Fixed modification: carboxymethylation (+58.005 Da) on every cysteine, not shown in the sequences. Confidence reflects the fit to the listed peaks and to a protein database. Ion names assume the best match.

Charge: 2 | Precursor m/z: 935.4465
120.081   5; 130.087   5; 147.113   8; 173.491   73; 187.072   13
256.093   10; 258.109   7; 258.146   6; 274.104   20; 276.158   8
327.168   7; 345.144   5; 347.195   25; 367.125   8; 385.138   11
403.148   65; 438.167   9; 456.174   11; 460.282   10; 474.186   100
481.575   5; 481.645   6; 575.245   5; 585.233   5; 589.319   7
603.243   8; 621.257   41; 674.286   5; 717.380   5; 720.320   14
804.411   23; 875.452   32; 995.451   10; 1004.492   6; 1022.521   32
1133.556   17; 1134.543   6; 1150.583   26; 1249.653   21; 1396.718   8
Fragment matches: 147.113 -> y1 | 276.158 -> y2 | 347.195 -> y3 | 460.282 -> y4 | 589.319 -> y5 | 717.380 -> y6 | 804.411 -> y7 | 875.452 -> y8 | 1022.521 -> y9 | 1150.583 -> y10 | 1249.653 -> y11 | 1396.718 -> y12 | 274.104 -> b3 | 403.148 -> b4 | 474.186 -> b5 | 621.257 -> b6 | 720.320 -> b7 | 995.451 -> b9 | 130.087 -> y1-NH3 | 258.146 -> y2-H2O | 1133.556 -> y10-NH3 | 256.093 -> b3-H2O | 385.138 -> b4-H2O | 456.174 -> b5-H2O | 603.243 -> b6-H2O | 187.072 -> internal GE | 258.109 -> internal QE | 345.144 -> internal SQE | 120.081 -> imm(F)
Candidate: [+27.9949]-STGEAFVQFASQEIAEK (85%)
Mods: formylation on the N-terminus
Chemical formula: C82H124N20O30
Calculated mass: 1868.8792 Da
Precursor mass error: -0.4 ppm
Share of listed intensity explained: 80%
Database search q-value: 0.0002
Neutral mass: 1868.878 Da
Order taken from the database: S1-G3

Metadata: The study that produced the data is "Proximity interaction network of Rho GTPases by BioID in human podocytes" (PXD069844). Species sampled: Homo sapiens. The sample: material: immortalized podocytes, streptavidin pulldown; treatment: BioID bait Cdc42; genotype: wild type. Digestion of the proteins employed trypsin. The data come from Orbitrap Fusion.